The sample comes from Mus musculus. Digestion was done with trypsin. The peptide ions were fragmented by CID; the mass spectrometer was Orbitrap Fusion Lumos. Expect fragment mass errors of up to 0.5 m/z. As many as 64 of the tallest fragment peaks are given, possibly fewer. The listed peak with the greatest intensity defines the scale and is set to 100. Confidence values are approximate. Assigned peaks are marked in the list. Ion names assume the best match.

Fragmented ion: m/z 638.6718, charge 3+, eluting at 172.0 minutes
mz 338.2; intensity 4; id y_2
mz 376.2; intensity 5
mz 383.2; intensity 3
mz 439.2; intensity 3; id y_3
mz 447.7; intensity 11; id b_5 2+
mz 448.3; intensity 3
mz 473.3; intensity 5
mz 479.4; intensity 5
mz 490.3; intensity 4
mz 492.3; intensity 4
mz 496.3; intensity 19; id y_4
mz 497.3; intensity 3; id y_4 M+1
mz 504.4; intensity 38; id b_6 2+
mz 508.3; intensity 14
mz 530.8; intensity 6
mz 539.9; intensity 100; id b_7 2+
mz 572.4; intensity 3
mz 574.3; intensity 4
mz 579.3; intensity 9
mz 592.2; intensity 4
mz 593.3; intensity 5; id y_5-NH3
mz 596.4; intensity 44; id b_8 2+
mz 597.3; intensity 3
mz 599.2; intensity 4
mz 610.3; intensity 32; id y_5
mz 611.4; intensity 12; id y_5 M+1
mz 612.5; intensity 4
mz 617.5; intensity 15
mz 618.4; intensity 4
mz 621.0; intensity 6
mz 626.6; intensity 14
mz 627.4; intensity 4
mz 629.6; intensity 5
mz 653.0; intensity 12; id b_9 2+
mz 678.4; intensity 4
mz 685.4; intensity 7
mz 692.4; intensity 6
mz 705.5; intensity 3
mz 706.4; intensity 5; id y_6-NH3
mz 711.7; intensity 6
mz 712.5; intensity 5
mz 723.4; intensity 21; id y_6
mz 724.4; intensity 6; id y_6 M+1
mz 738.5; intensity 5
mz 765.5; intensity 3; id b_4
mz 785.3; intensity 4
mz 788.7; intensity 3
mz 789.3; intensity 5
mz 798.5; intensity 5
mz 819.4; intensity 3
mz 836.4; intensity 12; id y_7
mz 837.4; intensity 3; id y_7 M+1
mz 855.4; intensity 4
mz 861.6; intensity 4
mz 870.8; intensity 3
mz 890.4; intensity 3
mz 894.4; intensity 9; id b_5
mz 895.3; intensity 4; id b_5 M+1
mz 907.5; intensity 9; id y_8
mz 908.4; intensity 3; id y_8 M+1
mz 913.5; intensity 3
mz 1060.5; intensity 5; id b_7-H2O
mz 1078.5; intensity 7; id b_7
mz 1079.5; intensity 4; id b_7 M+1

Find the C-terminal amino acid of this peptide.
R = arginine.

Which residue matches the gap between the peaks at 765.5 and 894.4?
The gap comes to 128.9. The residue that fits is glutamate (E), residue mass 129.0.

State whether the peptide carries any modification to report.
Yes. To report: a TMT 6/10/11-plex tag on the N-terminus, oxidation on M1 and oxidation on M4.

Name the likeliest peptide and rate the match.
[TMT6plex]-M[Oxidation]QLM[Oxidation]ELAILNGTYR
Probability correct: 0.99
Next best: nothing close